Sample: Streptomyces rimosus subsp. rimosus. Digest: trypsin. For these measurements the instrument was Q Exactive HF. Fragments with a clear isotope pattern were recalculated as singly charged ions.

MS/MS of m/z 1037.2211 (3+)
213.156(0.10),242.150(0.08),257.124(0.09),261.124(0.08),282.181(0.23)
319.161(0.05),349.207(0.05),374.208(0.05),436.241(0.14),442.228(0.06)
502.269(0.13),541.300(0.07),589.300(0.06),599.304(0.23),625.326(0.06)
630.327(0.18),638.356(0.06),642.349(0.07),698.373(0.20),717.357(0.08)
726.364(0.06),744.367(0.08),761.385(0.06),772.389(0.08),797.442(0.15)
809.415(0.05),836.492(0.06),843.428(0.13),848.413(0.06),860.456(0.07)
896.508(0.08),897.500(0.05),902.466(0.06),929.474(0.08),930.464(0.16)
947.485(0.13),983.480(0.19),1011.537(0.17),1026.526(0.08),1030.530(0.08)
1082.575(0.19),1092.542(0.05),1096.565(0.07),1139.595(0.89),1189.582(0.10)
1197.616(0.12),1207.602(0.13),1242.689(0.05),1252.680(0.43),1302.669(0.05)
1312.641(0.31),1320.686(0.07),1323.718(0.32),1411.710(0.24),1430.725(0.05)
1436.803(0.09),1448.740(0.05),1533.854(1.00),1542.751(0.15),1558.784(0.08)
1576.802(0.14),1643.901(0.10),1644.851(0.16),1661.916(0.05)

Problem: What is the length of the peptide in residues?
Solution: A total of 29 residues.

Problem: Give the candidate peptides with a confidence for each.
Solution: LVVDNTFASPYLQQPLALGADVVVYSTTK (99%)

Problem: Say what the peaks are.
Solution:
1533.854  y15
1139.595  y11
1252.680  y12
1323.718  y13
599.304  y5
282.181  int. PLA
698.373  y6
1082.575  y10
630.327  int. PYLQQ
1011.537  y9
930.464  b9-NH3
797.442  y7
1576.802  b14
436.241  y4
502.269  int. PYLQ
1207.602  b11
947.485  b9
843.428  b8-NH3
1643.901  y16-H2O
1189.582  b11-H2O
257.124  int. QQ
1436.803  y14
929.474  b9-H2O
772.389  b7-NH3
1026.526  b10-H2O
896.508  y8
242.150  int. LQ
261.124  int. PY
1558.784  b14-H2O
1320.686  b12
642.349  b6
541.300  b5
860.456  b8
625.326  b6-NH3
1430.725  b13-H2O
374.208  int. PYL
1302.669  b12-H2O
1661.916  y16
1448.740  b13
349.207  y3

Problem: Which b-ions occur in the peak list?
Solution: b5, b6, b8, b9, b11, b12, b13 and b14.

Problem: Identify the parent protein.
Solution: Cystathionine gamma-synthase (metB1, A0ABY3YZB0), residues 178 to 206.

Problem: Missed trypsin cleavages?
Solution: Zero.

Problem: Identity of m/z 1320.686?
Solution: m/z 1320.686: b12, the first 12 residues (LVVDNTFASPYL), charge 1+.